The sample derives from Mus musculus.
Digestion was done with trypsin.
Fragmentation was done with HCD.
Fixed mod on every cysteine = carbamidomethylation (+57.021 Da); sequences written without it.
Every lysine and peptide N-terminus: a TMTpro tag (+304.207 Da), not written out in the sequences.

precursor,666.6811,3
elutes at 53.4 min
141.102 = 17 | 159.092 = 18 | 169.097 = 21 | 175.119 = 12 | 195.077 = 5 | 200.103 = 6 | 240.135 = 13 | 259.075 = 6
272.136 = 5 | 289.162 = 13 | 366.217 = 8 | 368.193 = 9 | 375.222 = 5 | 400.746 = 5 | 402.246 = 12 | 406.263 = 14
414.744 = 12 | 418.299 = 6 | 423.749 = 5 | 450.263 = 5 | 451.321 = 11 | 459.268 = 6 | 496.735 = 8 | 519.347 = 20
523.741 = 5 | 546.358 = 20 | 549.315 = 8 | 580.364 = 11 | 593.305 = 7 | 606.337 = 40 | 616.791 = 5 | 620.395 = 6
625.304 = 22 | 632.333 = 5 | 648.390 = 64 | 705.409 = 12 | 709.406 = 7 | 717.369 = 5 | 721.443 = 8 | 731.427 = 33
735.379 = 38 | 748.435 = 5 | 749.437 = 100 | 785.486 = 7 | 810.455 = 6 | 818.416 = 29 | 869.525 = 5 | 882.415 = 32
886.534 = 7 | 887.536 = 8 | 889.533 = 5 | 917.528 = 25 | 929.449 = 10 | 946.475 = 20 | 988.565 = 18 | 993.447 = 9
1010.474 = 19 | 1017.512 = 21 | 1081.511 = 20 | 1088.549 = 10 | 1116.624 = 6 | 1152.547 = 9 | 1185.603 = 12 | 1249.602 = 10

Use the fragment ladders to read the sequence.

The precursor ion at m/z 666.6811 carries charge 3+, so its neutral mass is 1997.021 Da.

y series, C-terminal end first, starting from the mass of water plus a proton (19.018):
y1 175.119: +156.101 = R
y2 289.162: +114.043 = N
y3 402.246: +113.084 = L/I
y4 549.315: +147.069 = F
y5 606.337: +57.022 = G
y6 735.379: +129.042 = E
y7 882.415: +147.036 = M(+15.99)
y8 1010.474: +128.059 = Q
y9 1081.511: +71.037 = A
y10 1152.547: +71.036 = A
y11 1249.602: +97.055 = P
The whole peptide (MH+) lies 748.43 above the last y ion, matching unidentified residues

The b series is read from the N-terminus and starts from a proton (1.007):
b1 406.263: +405.256 = T with the terminal +304.21
b2 519.347: +113.084 = L/I
b3 648.390: +129.043 = E
b4 749.437: +101.047 = T
b6 917.528: +168.091 = a gap consistent with A + P
b7 988.565: +71.037 = A
b8 1116.624: +128.059 = Q

Peptide matched to the spectrum: TLETPAAQM[+15.9949]EGFLNR, computed mass 1997.021 Da. The mass differences alone cannot distinguish L from I.

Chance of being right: 99%
Peak assignments: 141.10: PA-CO internal | 169.10: PA internal | 175.12: y1 | 200.10: AQ internal | 240.14: PAA internal | 272.14: y2-NH3 | 289.16: y2 | 368.19: y6++ | 402.25: y3 | 406.26: b1 | 496.74: y8-H2O++ | 519.35: b2 | 549.32: y4 | 593.31: y11-CH4SO++ | 606.34: y5 | 616.79: y11-NH3++ | 620.40: a3 | 625.30: y11++ | 648.39: b3 | 717.37: y6-H2O | 721.44: a4 | 731.43: b4-H2O | 735.38: y6 | 749.44: b4 | 818.42: y7-CH4SO | 882.42: y7 | 889.53: a6 | 917.53: b6 | 946.48: y8-CH4SO | 988.57: b7 | 993.45: y8-NH3 | 1010.47: y8 | 1017.51: y9-CH4SO | 1081.51: y9 | 1088.55: y10-CH4SO | 1116.62: b8 | 1152.55: y10 | 1185.60: y11-CH4SO | 1249.60: y11